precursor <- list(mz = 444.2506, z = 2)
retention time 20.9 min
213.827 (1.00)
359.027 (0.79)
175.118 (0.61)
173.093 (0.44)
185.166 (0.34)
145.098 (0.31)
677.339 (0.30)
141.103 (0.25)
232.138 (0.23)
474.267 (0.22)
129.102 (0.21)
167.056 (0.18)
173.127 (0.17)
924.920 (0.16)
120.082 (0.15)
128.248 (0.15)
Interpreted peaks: 145.098 [a(2)], 173.093 [b(2)], 175.118 [y(1)], 232.138 [y(2)], 474.267 [y(4)]
Suggested sequence: TALQLEGR, 0.98
Mods: none
Calculated monoisotopic mass: 886.4872 Da
Measured neutral mass: 886.487 Da
Order taken from the database: T1-A2, L3-Q4, L5-E6

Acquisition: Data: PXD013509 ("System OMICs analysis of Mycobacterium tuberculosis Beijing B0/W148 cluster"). Derived from Mycobacterium tuberculosis. Experimental condition: material: cells; medium: Middlebrook 7H9 with OADC; extract: whole-cell lysate, in-gel trypsin digest. Peptides were generated by digestion with trypsin. Mass spectrometer used: Q Exactive.